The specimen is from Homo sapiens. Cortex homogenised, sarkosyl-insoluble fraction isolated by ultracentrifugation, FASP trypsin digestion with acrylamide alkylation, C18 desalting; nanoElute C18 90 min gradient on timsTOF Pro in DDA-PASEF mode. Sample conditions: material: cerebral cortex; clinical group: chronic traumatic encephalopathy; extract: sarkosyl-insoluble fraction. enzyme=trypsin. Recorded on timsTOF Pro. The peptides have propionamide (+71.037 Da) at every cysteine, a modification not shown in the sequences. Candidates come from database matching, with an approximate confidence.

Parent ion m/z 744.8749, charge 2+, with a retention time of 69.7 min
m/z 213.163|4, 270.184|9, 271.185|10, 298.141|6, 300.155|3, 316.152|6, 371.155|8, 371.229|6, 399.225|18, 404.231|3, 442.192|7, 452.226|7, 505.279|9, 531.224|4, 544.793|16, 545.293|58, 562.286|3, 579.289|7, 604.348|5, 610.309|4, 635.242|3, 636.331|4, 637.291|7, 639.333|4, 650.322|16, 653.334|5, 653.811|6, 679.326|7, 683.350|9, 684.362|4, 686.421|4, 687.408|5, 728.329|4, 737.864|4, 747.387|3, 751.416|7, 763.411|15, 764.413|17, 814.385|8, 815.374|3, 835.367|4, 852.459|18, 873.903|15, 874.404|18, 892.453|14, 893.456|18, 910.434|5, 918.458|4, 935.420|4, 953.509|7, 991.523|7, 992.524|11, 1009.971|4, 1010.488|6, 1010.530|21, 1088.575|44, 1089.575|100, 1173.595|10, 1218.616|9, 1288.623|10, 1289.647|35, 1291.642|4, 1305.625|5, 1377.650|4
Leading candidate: LSDYGTTFVTAWK
Confidence: very high
Next best: none
Mods: none
Chemical formula: C70H101N15O21
Monoisotopic mass: 1487.7296 Da
Precursor mass error: +3.8 ppm
Bonds covered: 9 of 12
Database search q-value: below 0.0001
From protein: Late secretory pathway protein AVL9 homolog (AVL9, Q8NBF6)
Location: 529-541
Termini: one end was not made by the enzyme
Order not shown by the fragments: L1-S2, A11-K13
Fragment annotation:
m/z 213.163|4 <?>, 270.184|9 <?>, 271.185|10 <?>, 298.141|6 <b3-H2O+>, 300.155|3 <?>, 316.152|6 <b3+>, 371.155|8 <?>, 371.229|6 <?>, 399.225|18 <?>, 404.231|3 <y3+>, 442.192|7 <?>, 452.226|7 <?>, 505.279|9 <y4+>, 531.224|4 <?>, 544.793|16 <?>, 545.293|58 <?>, 562.286|3 <?>, 579.289|7 <?>, 604.348|5 <y5+>, 610.309|4 <?>, 635.242|3 <?>, 636.331|4 <?>, 637.291|7 <b6+>, 639.333|4 <?>, 650.322|16 <?>, 653.334|5 <?>, 653.811|6 <?>, 679.326|7 <y12-H2O++>, 683.350|9 <?>, 684.362|4 <?>, 686.421|4 <?>, 687.408|5 <?>, 728.329|4 <?>, 737.864|4 <?>, 747.387|3 <?>, 751.416|7 <y6+>, 763.411|15 <?>, 764.413|17 <?>, 814.385|8 <?>, 815.374|3 <?>, 835.367|4 <?>, 852.459|18 <y7+>, 873.903|15 <?>, 874.404|18 <?>, 892.453|14 <?>, 893.456|18 <?>, 910.434|5 <?>, 918.458|4 <?>, 935.420|4 <?>, 953.509|7 <y8+>, 991.523|7 <?>, 992.524|11 <y9-H2O+>, 1009.971|4 <?>, 1010.488|6 <?>, 1010.530|21 <y9+>, 1088.575|44 <?>, 1089.575|100 <?>, 1173.595|10 <y10+>, 1218.616|9 <?>, 1288.623|10 <y11+>, 1289.647|35 <?>, 1291.642|4 <?>, 1305.625|5 <?>, 1377.650|4 <?>